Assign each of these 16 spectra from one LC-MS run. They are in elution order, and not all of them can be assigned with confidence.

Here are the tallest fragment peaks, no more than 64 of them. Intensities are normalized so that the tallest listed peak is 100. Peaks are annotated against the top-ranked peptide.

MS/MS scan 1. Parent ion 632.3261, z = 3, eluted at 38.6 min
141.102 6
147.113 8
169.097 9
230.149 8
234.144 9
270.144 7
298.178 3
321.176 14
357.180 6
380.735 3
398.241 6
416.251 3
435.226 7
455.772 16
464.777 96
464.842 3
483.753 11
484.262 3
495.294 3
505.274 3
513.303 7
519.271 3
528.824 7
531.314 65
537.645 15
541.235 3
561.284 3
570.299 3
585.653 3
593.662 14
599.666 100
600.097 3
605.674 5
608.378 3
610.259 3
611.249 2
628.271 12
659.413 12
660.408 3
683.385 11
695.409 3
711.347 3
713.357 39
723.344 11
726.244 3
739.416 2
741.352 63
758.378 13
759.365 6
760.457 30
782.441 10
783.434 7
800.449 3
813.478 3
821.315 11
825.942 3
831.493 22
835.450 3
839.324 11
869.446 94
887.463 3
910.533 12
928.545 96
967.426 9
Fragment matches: 141.102: int(PA-CO), 147.113: y(1), 169.097: int(PA), 230.149: int(TK), 234.144: y(2), 270.144: int(PAT), 298.178: int(PLS), 321.176: y(3), 380.735: y(7)++, 398.241: int(KPAT), 416.251: y(8)++, 435.226: b(8)-H3PO4++, 455.772: y(9)-H2O++, 464.777: y(9)++, 483.753: b(9)-H3PO4++, 495.294: int(PATKP), 513.303: y(5)-H2O, 519.271: b(10)-H3PO4++, 528.824: y(10)++, 531.314: y(5), 541.235: b(5)-H3PO4, 599.666: precursor-H3PO4+++, 608.378: int(PATKPL), 628.271: b(6)-H3PO4, 659.413: y(6), 726.244: b(6), 741.352: b(7)-H3PO4, 760.457: y(7), 813.478: y(8)-H2O, 821.315: b(7)-H2O, 825.942: b(16)-H3PO4++, 831.493: y(8), 839.324: b(7), 869.446: b(8)-H3PO4, 910.533: y(9)-H2O, 928.545: y(9), 967.426: b(8)
Ranked matches:
* ADS(+79.97)RESLKPATKPLSSK, 0.75
* ADSRES(+79.97)LKPATKPLSSK, 0.05
The doubt is over which residue is modified.

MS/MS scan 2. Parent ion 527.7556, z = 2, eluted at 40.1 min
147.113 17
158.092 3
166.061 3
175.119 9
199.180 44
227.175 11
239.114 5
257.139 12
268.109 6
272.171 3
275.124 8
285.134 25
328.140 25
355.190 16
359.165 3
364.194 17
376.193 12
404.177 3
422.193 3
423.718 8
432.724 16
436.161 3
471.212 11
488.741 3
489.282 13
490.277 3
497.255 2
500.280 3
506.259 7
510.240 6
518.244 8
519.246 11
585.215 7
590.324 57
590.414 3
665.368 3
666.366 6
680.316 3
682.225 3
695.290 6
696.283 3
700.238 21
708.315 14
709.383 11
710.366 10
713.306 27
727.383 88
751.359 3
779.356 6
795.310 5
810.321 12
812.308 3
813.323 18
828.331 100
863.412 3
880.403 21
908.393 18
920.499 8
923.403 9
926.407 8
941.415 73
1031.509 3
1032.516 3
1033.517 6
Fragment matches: 147.113: y(1), 199.180: a(2), 227.175: b(2), 471.212: y(8)++, 680.316: a(6), 695.290: y(6)-H2O, 696.283: y(6)-NH3, 708.315: b(6), 713.306: y(6), 751.359: a(7), 779.356: b(7), 810.321: y(7)-H2O, 828.331: y(7), 880.403: a(8), 908.393: b(8), 923.403: y(8)-H2O, 941.415: y(8)
Ranked matches:
* ILDQSEAEK, carrying a sodium ion in place of a proton (+21.982 Da) at an undetermined site, 0.90

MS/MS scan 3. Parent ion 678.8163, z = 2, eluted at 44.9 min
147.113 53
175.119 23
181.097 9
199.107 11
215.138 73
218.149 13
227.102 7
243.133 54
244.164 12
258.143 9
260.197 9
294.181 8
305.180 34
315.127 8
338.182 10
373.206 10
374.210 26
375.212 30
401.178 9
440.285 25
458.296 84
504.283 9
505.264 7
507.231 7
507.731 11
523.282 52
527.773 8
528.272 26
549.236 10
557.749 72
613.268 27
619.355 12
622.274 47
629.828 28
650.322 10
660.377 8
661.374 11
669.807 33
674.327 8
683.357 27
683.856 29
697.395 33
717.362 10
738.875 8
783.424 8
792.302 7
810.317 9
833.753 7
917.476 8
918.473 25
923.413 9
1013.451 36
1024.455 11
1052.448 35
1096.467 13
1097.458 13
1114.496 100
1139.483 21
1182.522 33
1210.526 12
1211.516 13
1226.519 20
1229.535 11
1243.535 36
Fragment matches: 147.113: y(1), 215.138: a(2), 218.149: y(2), 243.133: b(2), 305.180: y(3), 507.231: y(9)++, 549.236: y(10)-NH3++, 557.749: y(10)++, 613.268: y(11)-H2O++, 622.274: y(11)++, 669.807: precursor-H2O++, 792.302: b(7)-H2O, 810.317: b(7), 923.413: b(8), 1013.451: y(9), 1024.455: a(9), 1052.448: b(9), 1097.458: y(10)-NH3, 1114.496: y(10), 1139.483: b(10), 1182.522: a(11), 1210.526: b(11), 1226.519: y(11)-NH3, 1243.535: y(11)
Ranked matches:
* IETNENSLESAK with a sodium ion in place of a proton (+21.982 Da) (unlocalised), 0.90

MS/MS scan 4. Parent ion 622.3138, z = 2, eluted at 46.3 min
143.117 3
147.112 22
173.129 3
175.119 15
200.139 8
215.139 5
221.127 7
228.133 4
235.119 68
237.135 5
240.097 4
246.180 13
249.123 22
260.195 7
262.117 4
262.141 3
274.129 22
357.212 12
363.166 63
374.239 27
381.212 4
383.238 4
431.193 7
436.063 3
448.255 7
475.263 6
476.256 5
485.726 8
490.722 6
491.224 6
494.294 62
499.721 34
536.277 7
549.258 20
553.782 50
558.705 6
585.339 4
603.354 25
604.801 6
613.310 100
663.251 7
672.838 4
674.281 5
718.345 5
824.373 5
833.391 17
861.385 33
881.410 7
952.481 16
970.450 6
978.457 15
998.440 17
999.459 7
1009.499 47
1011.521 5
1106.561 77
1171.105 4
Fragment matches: 147.112: y(1), 235.119: b(2), 237.135: int(VH), 246.180: y(2), 274.129: b(3)-H2O, 383.238: y(3), 431.193: b(8)++, 490.722: b(9)-H2O++, 491.224: b(9)-H2O++ 13C, 499.721: b(9)++, 549.258: b(10)++, 553.782: y(10)++, 613.310: precursor-H2O++, 663.251: b(6), 833.391: a(8), 861.385: b(8), 952.481: y(8), 970.450: a(9), 998.440: b(9), 1009.499: y(9), 1106.561: y(10)
Ranked matches:
* HPGSFDVVHVK plus a sodium ion in place of a proton (+21.982 Da), site not determined, 0.90

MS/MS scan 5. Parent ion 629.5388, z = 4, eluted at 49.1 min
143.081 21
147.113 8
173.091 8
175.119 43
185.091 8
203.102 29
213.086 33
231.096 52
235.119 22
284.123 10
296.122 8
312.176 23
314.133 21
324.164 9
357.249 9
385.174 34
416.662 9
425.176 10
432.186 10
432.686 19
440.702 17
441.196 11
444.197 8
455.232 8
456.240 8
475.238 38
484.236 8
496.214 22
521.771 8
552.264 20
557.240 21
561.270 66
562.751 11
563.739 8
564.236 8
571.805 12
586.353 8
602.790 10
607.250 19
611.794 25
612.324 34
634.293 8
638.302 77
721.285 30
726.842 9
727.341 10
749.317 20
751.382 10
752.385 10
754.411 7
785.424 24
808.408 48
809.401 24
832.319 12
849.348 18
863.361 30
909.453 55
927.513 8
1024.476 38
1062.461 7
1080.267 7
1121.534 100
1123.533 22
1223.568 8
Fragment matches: 143.081: b(2), 173.091: int(AT), 175.119: y(1), 185.091: int(PD-CO), 203.102: int(TE-CO), 213.086: int(PD), 231.096: int(TE), 235.119: int(PH), 296.122: int(TPD-H2O), 312.176: y(2), 314.133: int(TPD), 432.186: b(8)++, 432.686: b(8)++ 13C, 455.232: y(7)++, 475.238: y(3), 484.236: int(PDTGL), 496.214: b(9)++, 552.264: y(9)-H2O++, 561.270: y(9)++, 602.790: y(10)-H2O++, 611.794: y(10)++, 634.293: b(6), 638.302: y(4), 721.285: int(PHQEDN), 726.842: y(12)++, 727.341: y(12)++ 13C, 749.317: b(7), 751.382: y(5), 752.385: y(5) 13C, 808.408: y(6), 863.361: b(8), 909.453: y(7), 1024.476: y(8), 1062.461: b(10), 1121.534: y(9)
Ranked matches:
* AAPHQEDNQATETPDTGLYYHR isolated at M+1, 0.99

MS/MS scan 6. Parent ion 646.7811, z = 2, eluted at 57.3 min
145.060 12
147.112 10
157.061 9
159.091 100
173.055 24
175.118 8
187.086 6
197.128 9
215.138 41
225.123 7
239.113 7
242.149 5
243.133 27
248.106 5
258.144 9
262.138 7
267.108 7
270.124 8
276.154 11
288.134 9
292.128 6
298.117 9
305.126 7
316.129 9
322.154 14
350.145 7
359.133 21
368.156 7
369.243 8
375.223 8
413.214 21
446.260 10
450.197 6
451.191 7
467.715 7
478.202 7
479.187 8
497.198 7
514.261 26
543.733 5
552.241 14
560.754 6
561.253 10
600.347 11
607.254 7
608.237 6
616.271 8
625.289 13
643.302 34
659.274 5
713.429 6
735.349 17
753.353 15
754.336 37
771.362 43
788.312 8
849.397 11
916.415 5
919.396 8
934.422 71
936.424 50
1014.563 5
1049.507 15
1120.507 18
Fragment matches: 145.060: a(1), 147.112: y(1), 159.091: imm W, 173.055: b(1), 239.113: int(TH), 258.144: y(2)-H2O, 267.108: int(HE), 276.154: y(2), 292.128: int(YQ), 322.154: y(5)++, 350.145: int(ETH-H2O), 359.133: b(2), 368.156: int(ETH), 413.214: y(3), 467.715: y(7)++, 497.198: int(ETHE), 514.261: y(4), 552.241: y(8)-NH3++, 560.754: y(8)++, 607.254: int(WYQE), 625.289: y(5)-H2O, 643.302: y(5), 753.353: y(6)-H2O, 754.336: y(6)-NH3, 771.362: y(6), 916.415: y(7)-H2O, 934.422: y(7), 1120.507: y(8)
Ranked matches:
* (+43.01)-EWYQETHEK, 0.90

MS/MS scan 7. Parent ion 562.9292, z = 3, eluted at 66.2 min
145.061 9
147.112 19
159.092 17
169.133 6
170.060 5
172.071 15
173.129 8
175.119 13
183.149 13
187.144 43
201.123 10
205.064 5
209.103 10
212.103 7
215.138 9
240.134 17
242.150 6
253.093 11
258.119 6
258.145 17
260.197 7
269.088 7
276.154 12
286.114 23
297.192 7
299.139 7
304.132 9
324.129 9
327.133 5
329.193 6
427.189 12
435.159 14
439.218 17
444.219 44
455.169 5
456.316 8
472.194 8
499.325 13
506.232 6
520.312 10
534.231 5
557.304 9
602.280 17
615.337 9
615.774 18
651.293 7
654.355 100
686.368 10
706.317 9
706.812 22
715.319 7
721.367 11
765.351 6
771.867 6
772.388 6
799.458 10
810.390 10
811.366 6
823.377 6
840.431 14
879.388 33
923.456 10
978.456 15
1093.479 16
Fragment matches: 145.061: b(1), 147.112: y(1), 240.134: b(2)-H2O, 258.145: b(2), 276.154: y(2), 324.129: int(AHD), 439.218: y(3), 602.280: y(4), 615.774: y(10)++, 651.293: y(11)++, 706.317: b(12)++, 706.812: y(12)-NH3++, 715.319: y(12)++, 765.351: y(5), 771.867: y(13)++, 879.388: y(7), 978.456: y(8), 1093.479: y(9)
Ranked matches:
* (+43.01)-TIQAHDVGGYYYEK, 0.85

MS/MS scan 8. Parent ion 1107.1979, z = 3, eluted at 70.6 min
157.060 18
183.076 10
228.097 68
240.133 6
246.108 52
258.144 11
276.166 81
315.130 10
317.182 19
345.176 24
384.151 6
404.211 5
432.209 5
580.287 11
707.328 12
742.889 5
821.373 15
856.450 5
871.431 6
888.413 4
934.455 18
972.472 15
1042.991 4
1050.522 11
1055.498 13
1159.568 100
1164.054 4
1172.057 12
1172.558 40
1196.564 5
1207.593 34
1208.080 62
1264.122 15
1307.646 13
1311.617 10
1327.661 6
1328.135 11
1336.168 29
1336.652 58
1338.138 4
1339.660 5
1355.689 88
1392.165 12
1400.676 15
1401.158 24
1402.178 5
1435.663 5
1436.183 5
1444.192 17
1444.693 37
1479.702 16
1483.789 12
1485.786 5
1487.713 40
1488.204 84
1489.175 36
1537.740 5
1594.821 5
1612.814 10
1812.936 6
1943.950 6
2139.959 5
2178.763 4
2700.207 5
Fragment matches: 157.060: b(2)-H2O, 228.097: b(3)-H2O, 240.133: int(EK-H2O), 246.108: b(3), 258.144: int(EK), 276.166: y(2), 315.130: int(AEN), 317.182: a(4), 345.176: b(4), 404.211: a(5), 432.209: b(5), 580.287: y(11)++, 707.328: y(7), 821.373: y(8), 871.431: y(16)++, 934.455: y(9), 972.472: y(18)++, 1050.522: y(20)++, 1159.568: y(11), 1172.057: y(22)++, 1172.558: y(22)++ 13C, 1207.593: y(23)++, 1264.122: y(24)++, 1307.646: y(25)++, 1327.661: y(26)-NH3++, 1336.168: y(26)++, 1355.689: y(13), 1392.165: y(27)-NH3++, 1400.676: y(27)++, 1435.663: y(28)-NH3++, 1444.192: y(28)++, 1444.693: y(28)++ 13C, 1483.789: y(14), 1487.713: y(29)++, 1488.204: y(29)++ 13C, 1594.821: y(15)-H2O, 1612.814: y(15), 1812.936: y(17), 1943.950: y(18)
Ranked matches:
* SSAVSSEGSLAENGVMAEEKPVPQLNGSTADTR isolated at M+1, 0.98

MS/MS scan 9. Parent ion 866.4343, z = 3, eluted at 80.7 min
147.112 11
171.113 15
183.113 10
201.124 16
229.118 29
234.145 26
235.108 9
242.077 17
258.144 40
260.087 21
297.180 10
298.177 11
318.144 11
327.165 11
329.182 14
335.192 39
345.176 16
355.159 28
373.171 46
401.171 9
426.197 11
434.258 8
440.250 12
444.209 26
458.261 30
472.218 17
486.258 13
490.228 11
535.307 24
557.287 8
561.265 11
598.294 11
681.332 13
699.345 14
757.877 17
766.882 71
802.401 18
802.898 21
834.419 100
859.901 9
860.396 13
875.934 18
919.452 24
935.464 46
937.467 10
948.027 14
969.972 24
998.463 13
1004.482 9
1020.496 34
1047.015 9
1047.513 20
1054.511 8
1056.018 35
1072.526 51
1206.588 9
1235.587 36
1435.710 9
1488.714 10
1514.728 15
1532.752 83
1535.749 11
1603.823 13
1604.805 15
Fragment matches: 147.112: y(1), 171.113: int(GL), 201.124: a(2), 229.118: b(2), 234.145: y(2), 235.108: int(SF), 242.077: int(DSG-H2O), 258.144: int(SGL), 260.087: int(DSG), 298.177: int(PSL), 329.182: int(SGLA), 335.192: y(3), 345.176: a(4), 355.159: b(4)-H2O, 373.171: b(4), 434.258: y(4), 458.261: a(5), 486.258: b(5), 535.307: y(5), 557.287: b(6), 598.294: int(PSLYH), 699.345: int(PSLYHT), 757.877: y(14)-H2O++, 766.882: y(14)++, 802.401: y(15)++, 802.898: y(15)++ 13C, 834.419: y(8), 875.934: y(16)++, 919.452: y(17)++, 935.464: y(9), 969.972: y(18)++, 1020.496: y(19)++, 1047.015: y(20)-H2O++, 1047.513: y(20)-NH3++, 1054.511: y(10)-H2O, 1056.018: y(20)++, 1072.526: y(10), 1235.587: y(11), 1435.710: y(13), 1532.752: y(14)
Ranked matches:
* LDSGLATTSFAPSLYHTPSDTVTSK isolated at M+1, 0.99

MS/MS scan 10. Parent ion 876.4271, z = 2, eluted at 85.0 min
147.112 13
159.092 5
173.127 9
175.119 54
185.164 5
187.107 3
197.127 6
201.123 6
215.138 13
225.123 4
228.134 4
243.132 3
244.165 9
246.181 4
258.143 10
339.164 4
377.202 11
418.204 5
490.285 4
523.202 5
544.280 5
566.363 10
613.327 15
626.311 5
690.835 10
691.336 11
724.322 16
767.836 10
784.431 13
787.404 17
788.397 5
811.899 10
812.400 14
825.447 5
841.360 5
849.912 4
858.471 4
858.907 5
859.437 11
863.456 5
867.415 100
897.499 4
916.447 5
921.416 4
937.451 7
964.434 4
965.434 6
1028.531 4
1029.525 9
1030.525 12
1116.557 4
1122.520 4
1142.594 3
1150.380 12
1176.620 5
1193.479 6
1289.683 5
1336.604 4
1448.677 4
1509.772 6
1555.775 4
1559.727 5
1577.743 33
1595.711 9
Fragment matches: 173.127: int(LS-CO), 175.119: y(1), 201.123: int(LS), 215.138: a(2), 225.123: b(2)-H2O, 228.134: int(GIG), 243.132: b(2), 418.204: y(4), 523.202: b(4), 690.835: y(13)++, 691.336: y(13)++ 13C, 787.404: y(8), 811.899: y(15)++, 812.400: y(15)++ 13C, 867.415: precursor-H2O++, 916.447: y(9), 937.451: a(8), 965.434: b(8), 1029.525: y(10), 1030.525: y(10) 13C, 1116.557: y(11), 1559.727: b(15)-H2O, 1577.743: b(15)
Ranked matches:
* ELEELSLEAQGIGADR plus a sodium ion in place of a proton (+21.982 Da), site not determined, 0.90

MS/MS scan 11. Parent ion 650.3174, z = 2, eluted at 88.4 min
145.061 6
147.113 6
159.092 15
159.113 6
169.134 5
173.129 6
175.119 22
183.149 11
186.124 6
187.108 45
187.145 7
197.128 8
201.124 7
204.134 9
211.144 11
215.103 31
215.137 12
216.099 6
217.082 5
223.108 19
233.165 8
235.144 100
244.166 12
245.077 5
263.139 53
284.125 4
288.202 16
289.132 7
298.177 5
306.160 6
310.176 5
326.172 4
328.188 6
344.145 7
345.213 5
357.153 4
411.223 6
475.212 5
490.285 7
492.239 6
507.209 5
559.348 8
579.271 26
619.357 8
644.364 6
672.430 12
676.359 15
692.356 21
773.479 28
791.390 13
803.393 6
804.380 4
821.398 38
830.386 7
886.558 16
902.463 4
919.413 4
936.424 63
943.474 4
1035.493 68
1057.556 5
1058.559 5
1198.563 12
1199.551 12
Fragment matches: 159.092: imm W, 173.129: int(IS-CO), 175.119: y(1), 187.108: int(VD-CO), 201.124: int(IS), 215.103: int(VD), 217.082: int(DE-CO), 235.144: a(2), 245.077: int(DE), 263.139: b(2), 289.132: y(2)-NH3, 306.160: y(2), 344.145: int(VDE), 475.212: y(3)-NH3, 492.239: y(3), 507.209: int(YVDE), 579.271: y(4), 692.356: y(5), 803.393: y(6)-H2O, 821.398: y(6), 936.424: y(7), 1035.493: y(8), 1198.563: y(9)
Ranked matches:
* VYVDEISWMR isolated at M+2, 0.99

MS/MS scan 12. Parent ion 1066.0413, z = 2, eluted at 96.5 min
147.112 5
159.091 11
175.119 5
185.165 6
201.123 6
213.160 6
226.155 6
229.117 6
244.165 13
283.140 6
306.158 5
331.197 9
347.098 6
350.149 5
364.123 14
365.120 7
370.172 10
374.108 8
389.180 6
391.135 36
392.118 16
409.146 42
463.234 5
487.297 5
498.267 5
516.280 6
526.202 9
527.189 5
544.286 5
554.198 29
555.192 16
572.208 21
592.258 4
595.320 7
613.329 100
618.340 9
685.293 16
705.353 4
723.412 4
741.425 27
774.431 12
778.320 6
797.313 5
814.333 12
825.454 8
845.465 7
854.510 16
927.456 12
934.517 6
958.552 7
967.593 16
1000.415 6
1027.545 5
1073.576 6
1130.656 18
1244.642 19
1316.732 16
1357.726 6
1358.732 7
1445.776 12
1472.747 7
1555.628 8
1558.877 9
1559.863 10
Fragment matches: 175.119: y(1), 185.165: a(2), 213.160: b(2), 487.297: y(4), 618.340: y(5), 774.431: y(7), 845.465: y(8), 958.552: y(9), 1073.576: y(10), 1244.642: y(12), 1357.726: y(13), 1358.732: y(13) 13C, 1472.747: y(14)
Ranked matches:
* VIESTQ(+0.98)DLGNDLAGVMALQR, 0.60
* VIESTQDLGNDLAGVMALQR isolated at M+1, 0.25
A deamidated peptide is hard to tell from a heavier isotope of the unmodified one.

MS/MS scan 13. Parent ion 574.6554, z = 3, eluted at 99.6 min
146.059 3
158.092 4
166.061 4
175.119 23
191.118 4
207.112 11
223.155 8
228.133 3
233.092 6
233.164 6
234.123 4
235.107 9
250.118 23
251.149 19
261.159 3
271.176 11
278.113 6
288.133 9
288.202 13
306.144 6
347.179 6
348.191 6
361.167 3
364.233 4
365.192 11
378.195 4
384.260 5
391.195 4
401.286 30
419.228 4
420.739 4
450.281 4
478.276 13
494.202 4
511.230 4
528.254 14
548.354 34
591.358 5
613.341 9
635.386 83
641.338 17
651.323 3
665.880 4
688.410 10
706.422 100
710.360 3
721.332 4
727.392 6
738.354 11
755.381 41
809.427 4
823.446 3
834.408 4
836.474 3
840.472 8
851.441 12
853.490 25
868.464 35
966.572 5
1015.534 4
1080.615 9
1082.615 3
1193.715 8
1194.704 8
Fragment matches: 158.092: y(1)-NH3, 175.119: y(1), 207.112: int(SF-CO), 223.155: int(IH-CO), 228.133: int(LN), 233.164: int(LF-CO), 235.107: int(SF), 250.118: a(2), 251.149: int(IH), 261.159: int(LF), 271.176: y(2)-NH3, 278.113: b(2), 288.133: int(FAS-H2O), 288.202: y(2), 306.144: int(FAS), 348.191: int(SFI), 364.233: int(IHL), 365.192: int(HLN), 378.195: b(6)++, 384.260: y(3)-NH3, 391.195: b(3), 401.286: y(3), 419.228: int(LFAS), 478.276: int(IHLN), 511.230: b(4)-NH3, 528.254: b(4), 548.354: y(4), 613.341: a(5), 635.386: y(5), 641.338: b(5), 665.880: y(11)++, 688.410: y(6)-H2O, 706.422: y(6), 738.354: b(6)-NH3, 755.381: b(6), 840.472: a(7), 851.441: b(7)-NH3, 853.490: y(7), 868.464: b(7), 966.572: y(8), 1015.534: b(8), 1080.615: y(9)
Ranked matches:
* NYIHLNLFASFILR isolated at M+1, 0.99

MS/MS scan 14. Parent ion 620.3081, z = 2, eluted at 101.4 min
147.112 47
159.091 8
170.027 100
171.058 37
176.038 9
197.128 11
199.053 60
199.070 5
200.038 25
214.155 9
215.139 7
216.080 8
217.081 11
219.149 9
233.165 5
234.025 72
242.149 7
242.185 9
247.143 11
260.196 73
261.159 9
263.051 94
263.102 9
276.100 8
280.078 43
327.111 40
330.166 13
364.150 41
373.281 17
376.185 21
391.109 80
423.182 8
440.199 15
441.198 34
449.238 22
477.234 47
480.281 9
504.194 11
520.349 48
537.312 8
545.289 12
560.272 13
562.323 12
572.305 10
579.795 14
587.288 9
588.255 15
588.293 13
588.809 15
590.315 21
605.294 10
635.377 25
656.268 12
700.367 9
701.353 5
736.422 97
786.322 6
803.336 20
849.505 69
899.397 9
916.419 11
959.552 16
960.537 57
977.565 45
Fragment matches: 147.112: y(1), 197.128: int(LT-H2O), 199.070: int(TD-H2O), 214.155: int(QL-CO), 215.139: int(LT), 217.081: int(TD), 233.165: int(FI-CO), 242.149: int(QL), 242.185: y(2)-H2O, 260.196: y(2), 261.159: int(FI), 263.051: b(2), 263.102: int(DF), 330.166: int(LTD), 364.150: int(TDF), 373.281: y(3), 376.185: int(DFI), 391.109: b(3), 477.234: int(LTDF), 480.281: y(8)-H2O++, 504.194: b(4), 520.349: y(4), 635.377: y(5), 736.422: y(6), 849.505: y(7), 959.552: y(8)-H2O, 960.537: y(8)-NH3, 977.565: y(8)
Ranked matches:
* (+27.99)-CMQLTDFILK, 0.90

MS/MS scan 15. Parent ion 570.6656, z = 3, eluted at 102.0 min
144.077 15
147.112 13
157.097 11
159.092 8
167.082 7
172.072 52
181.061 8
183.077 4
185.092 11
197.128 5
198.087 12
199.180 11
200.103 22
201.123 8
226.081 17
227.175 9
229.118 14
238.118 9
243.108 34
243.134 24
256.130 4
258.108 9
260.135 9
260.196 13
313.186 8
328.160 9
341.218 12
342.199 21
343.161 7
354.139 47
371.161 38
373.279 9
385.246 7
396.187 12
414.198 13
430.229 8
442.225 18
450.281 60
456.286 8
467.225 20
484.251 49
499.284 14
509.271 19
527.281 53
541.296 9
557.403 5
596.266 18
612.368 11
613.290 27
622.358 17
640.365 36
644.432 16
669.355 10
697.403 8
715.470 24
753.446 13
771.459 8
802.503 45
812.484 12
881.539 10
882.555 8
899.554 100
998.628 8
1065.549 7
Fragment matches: 144.077: a(1), 147.112: y(1), 157.097: int(PS-CO), 167.082: int(PS-H2O), 172.072: b(1), 185.092: int(PS), 197.128: int(VP), 199.180: int(LI-CO), 200.103: int(AQ), 201.123: int(EV-CO), 226.081: b(2)-NH3, 227.175: int(LI), 229.118: int(EV), 238.118: int(PSA-H2O), 243.108: b(2), 243.134: int(IE), 256.130: int(PSA), 260.196: y(2), 313.186: int(AQI), 342.199: int(IEV), 343.161: int(PSAS), 354.139: b(3)-NH3, 373.279: y(3), 385.246: int(SALI), 414.198: int(PSASA), 450.281: y(9)++, 467.225: b(4)-NH3, 484.251: b(4), 527.281: int(PSASAL), 557.403: y(5), 596.266: b(5)-NH3, 613.290: b(5), 644.432: y(6), 715.470: y(7), 802.503: y(8), 881.539: y(9)-H2O, 899.554: y(9), 998.628: y(10)
Ranked matches:
* (+43.01)-QAQIEVVPSASALIIK, 0.90

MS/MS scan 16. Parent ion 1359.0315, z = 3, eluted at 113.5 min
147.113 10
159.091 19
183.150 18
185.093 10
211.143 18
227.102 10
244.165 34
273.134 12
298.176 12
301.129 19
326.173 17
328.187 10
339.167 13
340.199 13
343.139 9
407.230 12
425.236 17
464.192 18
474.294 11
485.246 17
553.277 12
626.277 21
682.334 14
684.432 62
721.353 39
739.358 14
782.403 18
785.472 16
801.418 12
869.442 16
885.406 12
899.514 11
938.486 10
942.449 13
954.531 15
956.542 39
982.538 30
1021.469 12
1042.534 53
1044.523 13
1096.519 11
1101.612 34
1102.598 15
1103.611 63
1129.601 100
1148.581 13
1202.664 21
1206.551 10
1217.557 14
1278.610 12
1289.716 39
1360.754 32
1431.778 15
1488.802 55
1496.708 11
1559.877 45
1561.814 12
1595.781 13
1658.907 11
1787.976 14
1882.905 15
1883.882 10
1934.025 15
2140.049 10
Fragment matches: 147.113: y(1), 159.091: imm W, 273.134: a(2), 301.129: b(2), 326.173: int(PLD), 328.187: int(LDV), 340.199: int(PNK), 425.236: int(PLDV), 464.192: b(3), 474.294: y(4), 553.277: int(PMNPL), 682.334: int(PNKPMN), 684.432: y(6), 785.472: y(7), 885.406: b(15)++, 899.514: y(8), 956.542: y(9), 1103.611: y(10), 1202.664: y(11), 1217.557: b(10), 1289.716: y(12), 1360.754: y(13), 1431.778: y(14), 1488.802: y(15), 1658.907: y(17), 1882.905: b(16), 1934.025: y(20), 2140.049: b(19)
Ranked matches:
* NWYQGDNPNKPMNPLITGVFGAVAGAASVFGNTPLDVIK isolated at M+2, 0.95

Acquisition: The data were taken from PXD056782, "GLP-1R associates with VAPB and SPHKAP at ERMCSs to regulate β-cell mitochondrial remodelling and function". Taxon: Rattus norvegicus. Conditions of this sample: material: beta cell line (insulinoma cells); extract: anti-FLAG co-immunoprecipitate, on-bead tryptic digest. enzyme=trypsin. Instrument: Q Exactive (fragmentation by HCD).